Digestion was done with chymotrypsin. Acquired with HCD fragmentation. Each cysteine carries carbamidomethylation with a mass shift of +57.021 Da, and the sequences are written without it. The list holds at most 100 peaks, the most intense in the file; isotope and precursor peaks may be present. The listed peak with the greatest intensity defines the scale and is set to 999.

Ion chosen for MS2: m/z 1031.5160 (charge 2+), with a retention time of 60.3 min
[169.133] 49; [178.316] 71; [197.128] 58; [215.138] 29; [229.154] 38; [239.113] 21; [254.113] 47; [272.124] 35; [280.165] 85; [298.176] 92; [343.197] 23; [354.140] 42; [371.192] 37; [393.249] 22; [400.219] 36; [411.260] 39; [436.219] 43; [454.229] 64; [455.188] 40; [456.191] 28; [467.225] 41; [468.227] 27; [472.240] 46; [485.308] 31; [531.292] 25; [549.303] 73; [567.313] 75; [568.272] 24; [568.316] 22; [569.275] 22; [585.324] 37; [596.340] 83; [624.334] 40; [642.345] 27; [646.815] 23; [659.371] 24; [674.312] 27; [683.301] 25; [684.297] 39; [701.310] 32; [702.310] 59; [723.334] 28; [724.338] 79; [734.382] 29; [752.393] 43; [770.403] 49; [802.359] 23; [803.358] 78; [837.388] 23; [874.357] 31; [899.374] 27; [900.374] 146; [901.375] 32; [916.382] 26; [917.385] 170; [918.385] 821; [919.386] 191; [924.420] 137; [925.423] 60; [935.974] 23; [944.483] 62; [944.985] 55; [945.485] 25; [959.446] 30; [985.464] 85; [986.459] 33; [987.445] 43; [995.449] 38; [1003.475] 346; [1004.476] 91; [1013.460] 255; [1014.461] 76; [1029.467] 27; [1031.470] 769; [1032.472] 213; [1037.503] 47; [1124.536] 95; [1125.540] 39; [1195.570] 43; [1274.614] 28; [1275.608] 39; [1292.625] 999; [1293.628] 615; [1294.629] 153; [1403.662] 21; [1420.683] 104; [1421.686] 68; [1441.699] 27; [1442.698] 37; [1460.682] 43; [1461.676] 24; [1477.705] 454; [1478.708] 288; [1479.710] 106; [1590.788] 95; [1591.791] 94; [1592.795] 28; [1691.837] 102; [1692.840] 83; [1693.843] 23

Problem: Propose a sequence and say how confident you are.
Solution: SSPVTLGQPASISCRSSQSL - 99%

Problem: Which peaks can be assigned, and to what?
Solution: 1292.625: y12, 1293.628: y12 isotope, 1477.705: y14, 1478.708: y14 isotope, 1294.629: y12 2nd isotope, 924.420: y8, 1479.710: y14 2nd isotope, 1420.683: y13, 1691.837: y16, 1590.788: y15, 1124.536: y10, 1591.791: y15 isotope, 298.176: internal PVT, 280.165: internal PVT-H2O, 1692.840: y16 isotope, 596.340: internal PVTLGQ, 567.313: b6-H2O, 1421.686: y13 isotope, 454.229: b5-H2O, 944.483: y18++, 925.423: y8 isotope, 197.128: internal PV, 944.985: y18++ isotope, 169.133: internal PV-CO, 770.403: b8, 1037.503: y9, 254.113: b3-H2O, 472.240: b5, 752.393: b8-H2O, 1195.570: y11, 1460.682: y14-NH3, 624.334: b7-H2O, 1125.540: y10 isotope, 1275.608: y12-NH3, 411.260: internal PVTL, 371.192: b4, 585.324: b6, 400.219: internal TLGQ, 272.124: b3, 215.138: internal TL, 1592.795: y15 2nd isotope, 1274.614: y12-H2O, 642.345: b7, 945.485: y18++ 2nd isotope, 1461.676: y14-NH3 isotope, 935.974: y18-NH3++, 837.388: y7, 646.815: y12++, 1693.843: y16 2nd isotope, 343.197: a4, 568.316: b6-H2O isotope, 1403.662: y13-NH3

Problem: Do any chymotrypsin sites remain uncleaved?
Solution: The chain stayed uncut after L6, which makes 1.

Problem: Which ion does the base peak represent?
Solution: m/z 1292.625 represents y12, namely the last 12 residues (PASISCRSSQSL), charge 1+.

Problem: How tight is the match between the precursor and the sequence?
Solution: Against the calculated m/z of 1031.5153, the error is +0.7 ppm.

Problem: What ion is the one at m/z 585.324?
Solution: That's b6 at m/z 585.324, in other words the first 6 residues (SSPVTL), charge 1+.